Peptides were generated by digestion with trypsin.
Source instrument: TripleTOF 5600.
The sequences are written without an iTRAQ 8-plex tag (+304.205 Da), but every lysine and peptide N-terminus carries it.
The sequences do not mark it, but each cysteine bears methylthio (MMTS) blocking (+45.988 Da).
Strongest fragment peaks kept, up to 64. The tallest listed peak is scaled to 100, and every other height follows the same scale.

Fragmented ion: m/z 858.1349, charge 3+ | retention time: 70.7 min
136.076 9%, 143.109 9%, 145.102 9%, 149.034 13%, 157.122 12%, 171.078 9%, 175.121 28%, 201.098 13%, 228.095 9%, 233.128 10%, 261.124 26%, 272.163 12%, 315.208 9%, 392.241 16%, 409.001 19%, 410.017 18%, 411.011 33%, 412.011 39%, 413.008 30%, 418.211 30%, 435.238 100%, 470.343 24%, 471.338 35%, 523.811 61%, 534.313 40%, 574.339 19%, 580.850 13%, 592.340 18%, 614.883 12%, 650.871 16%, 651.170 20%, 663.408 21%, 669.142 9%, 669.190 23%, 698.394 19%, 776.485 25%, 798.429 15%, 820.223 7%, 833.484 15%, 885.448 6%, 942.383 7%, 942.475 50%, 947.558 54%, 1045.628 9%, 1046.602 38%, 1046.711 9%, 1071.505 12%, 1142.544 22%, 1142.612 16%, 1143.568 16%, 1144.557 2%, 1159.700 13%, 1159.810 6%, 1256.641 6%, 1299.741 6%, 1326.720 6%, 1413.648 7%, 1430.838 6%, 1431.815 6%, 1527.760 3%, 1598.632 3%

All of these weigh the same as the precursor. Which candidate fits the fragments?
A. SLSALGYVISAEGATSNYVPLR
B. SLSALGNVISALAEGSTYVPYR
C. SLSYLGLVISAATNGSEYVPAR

Option B.

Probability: 0.99
What each peak is: 175.121: y1 | 435.238: y3 | 534.313: y4 | 798.429: y6 | 885.448: y7 | 942.475: y8 | 1071.505: y9 | 1142.544: y10 | 392.241: b1 | 663.408: b4 | 776.485: b5 | 947.558: b7 | 1046.602: b8 | 1159.700: b9 | 1430.838: b12 | 418.211: y3-NH3 | 574.339: b3-H2O | 1299.741: b11-H2O | 233.128: internal-PY-CO | 261.124: internal-PY | 272.163: internal-LSA | 136.076: Imm-Y